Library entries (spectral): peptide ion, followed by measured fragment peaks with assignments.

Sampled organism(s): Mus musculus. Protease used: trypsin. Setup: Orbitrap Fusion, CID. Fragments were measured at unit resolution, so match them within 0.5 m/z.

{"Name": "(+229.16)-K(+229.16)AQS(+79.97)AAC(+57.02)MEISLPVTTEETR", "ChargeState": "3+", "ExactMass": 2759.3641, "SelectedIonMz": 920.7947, "mz_values": [428.4, 494.5, 528.3, 548.1, 579.7, 644.9, 666.2, 693.8, 708.3, 709.6, 710.6, 713.8, 736.3, 738.3, 758.2, 759.0, 765.9, 766.6, 770.8, 774.5, 795.3, 797.3, 800.6, 801.6, 802.8, 809.7, 811.1, 812.5, 814.6, 815.5, 821.2, 829.8, 832.1, 833.1, 839.8, 843.7, 849.8, 856.7, 857.7, 861.8, 866.1, 868.5, 871.9, 875.7, 877.3, 879.8, 880.7, 882.8, 886.2, 888.3, 889.2, 892.0, 894.0, 896.4, 897.9, 901.0, 901.8, 903.4, 906.2, 907.2, 909.1, 912.5, 926.5, 927.2, 930.9, 932.4, 933.4, 934.9, 940.0, 946.9, 958.4, 959.3, 961.7, 965.5, 969.1, 972.9, 991.1, 992.8, 1003.2, 1004.6, 1010.1, 1019.7, 1040.3, 1045.4, 1046.6, 1068.1, 1096.3, 1101.0, 1106.7, 1111.9, 1118.3, 1127.7, 1132.5, 1133.5, 1166.8, 1178.1, 1245.8, 1247.0, 1302.1, 1375.5], "intensity_values": [10, 6, 4, 4, 4, 5, 5, 4, 6, 22, 5, 5, 7, 4, 7, 9, 8, 8, 5, 11, 7, 4, 19, 5, 5, 11, 4, 7, 21, 18, 8, 7, 11, 5, 4, 5, 19, 11, 18, 4, 5, 6, 5, 5, 7, 6, 9, 13, 7, 100, 21, 5, 12, 11, 7, 4, 12, 15, 50, 6, 7, 4, 6, 6, 4, 33, 26, 7, 8, 7, 7, 4, 5, 10, 4, 6, 9, 5, 11, 11, 4, 4, 7, 11, 7, 4, 4, 4, 5, 5, 6, 4, 18, 13, 4, 5, 6, 4, 5, 5], "ion": ["b4-H3PO4++", "", "", "", "", "b8-H3PO4++", "", "", "", "b9-H3PO4++", "", "", "y6+", "", "", "", "b10-H3PO4++", "", "", "", "", "", "", "", "", "b11-H3PO4++", "", "", "", "", "", "", "", "", "", "", "", "", "", "", "b12-H3PO4++", "", "", "", "", "", "", "", "", "p-H3PO4+++", "", "", "", "", "", "", "", "", "b12-H2O++", "", "", "", "b5-H3PO4+", "", "", "y8+", "", "", "", "", "", "", "", "", "", "", "", "", "y18-H3PO4++", "", "", "", "", "y9+", "y9+ 13C", "", "", "", "", "", "", "", "y10+", "y10+ 13C", "", "", "", "", "", ""]}
Conf.: confident

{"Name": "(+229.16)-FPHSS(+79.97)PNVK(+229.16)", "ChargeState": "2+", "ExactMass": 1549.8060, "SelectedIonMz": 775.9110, "mz_values": [376.3, 377.2, 378.2, 587.7, 588.7, 686.4, 687.5, 694.9, 695.6, 696.5, 698.1, 712.4, 717.5, 718.5, 727.4, 728.2, 729.4, 736.5, 738.4, 742.4, 743.7, 751.3, 752.5, 753.3, 761.1, 767.4, 768.3, 790.2, 824.6, 890.7, 967.4, 1077.6, 1078.6, 1174.6, 1175.7, 1176.6], "intensity_values": [1, 4, 2, 1, 1, 8, 8, 2, 3, 1, 2, 2, 1, 22, 100, 6, 4, 5, 1, 1, 8, 3, 1, 1, 1, 11, 8, 2, 2, 1, 1, 3, 1, 2, 2, 2], "ion": ["", "b1+", "", "", "", "y4+", "", "", "", "", "", "", "", "", "p-H3PO4++", "", "", "", "", "", "", "", "", "", "", "", "", "", "", "", "", "", "", "", "", ""]}
Conf.: fairly confident
Alternatives: (+229.16)-FPHS(+79.97)SPNVK(+229.16) - doubtful

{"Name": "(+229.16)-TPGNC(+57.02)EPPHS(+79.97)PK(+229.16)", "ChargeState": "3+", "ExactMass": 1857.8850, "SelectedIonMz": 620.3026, "mz_values": [230.1, 263.2, 331.3, 340.1, 343.3, 344.2, 376.4, 380.2, 389.0, 389.7, 401.0, 437.2, 437.9, 456.2, 473.3, 474.2, 477.0, 485.4, 486.2, 487.1, 522.2, 523.0, 526.4, 537.9, 540.4, 541.4, 542.3, 543.4, 544.3, 545.1, 546.0, 546.7, 549.1, 550.0, 553.9, 561.6, 562.6, 566.3, 567.7, 568.5, 570.3, 571.4, 573.4, 574.3, 575.4, 576.3, 580.7, 581.7, 582.9, 586.2, 587.7, 589.4, 591.4, 592.2, 593.7, 594.9, 596.0, 598.2, 599.2, 600.1, 601.4, 602.5, 605.8, 606.5, 607.9, 608.7, 609.6, 610.4, 611.4, 614.1, 614.8, 615.4, 635.8, 636.6, 637.9, 639.2, 645.0, 646.1, 668.4, 679.7, 685.4, 693.7, 716.1, 724.4, 761.9, 764.6, 766.3, 793.8, 802.8, 811.6, 815.1, 817.1, 851.6, 852.7, 853.5, 888.5, 889.6, 890.8, 971.5, 977.5], "intensity_values": [6, 2, 6, 2, 5, 2, 2, 2, 5, 1, 2, 15, 5, 2, 27, 3, 2, 2, 49, 10, 2, 2, 2, 3, 7, 3, 9, 2, 5, 2, 3, 2, 3, 3, 3, 2, 6, 2, 3, 2, 3, 59, 3, 2, 4, 2, 2, 21, 2, 2, 100, 2, 4, 2, 24, 5, 12, 2, 6, 9, 7, 2, 3, 2, 3, 11, 16, 2, 11, 14, 3, 2, 4, 2, 3, 2, 14, 3, 3, 2, 2, 4, 3, 2, 3, 3, 2, 4, 5, 2, 2, 2, 3, 5, 3, 23, 7, 2, 4, 2], "ion": ["", "", "b1+", "", "", "", "y1+", "", "", "", "", "y6-H3PO4++", "", "", "y2+", "y2+ 13C", "", "b3+", "y6++", "", "", "", "", "", "", "", "", "", "", "", "", "", "", "", "", "", "", "", "", "", "", "a4+", "", "", "", "", "", "y8-H3PO4++", "", "", "p-H3PO4+++", "", "", "", "", "", "", "", "", "", "", "", "", "", "", "", "", "", "", "", "", "", "", "", "", "", "b10-H3PO4++", "", "", "", "", "", "", "", "", "", "", "", "", "", "", "", "", "", "", "b6+", "b6+ 13C", "", "y6+", ""]}
Conf.: confident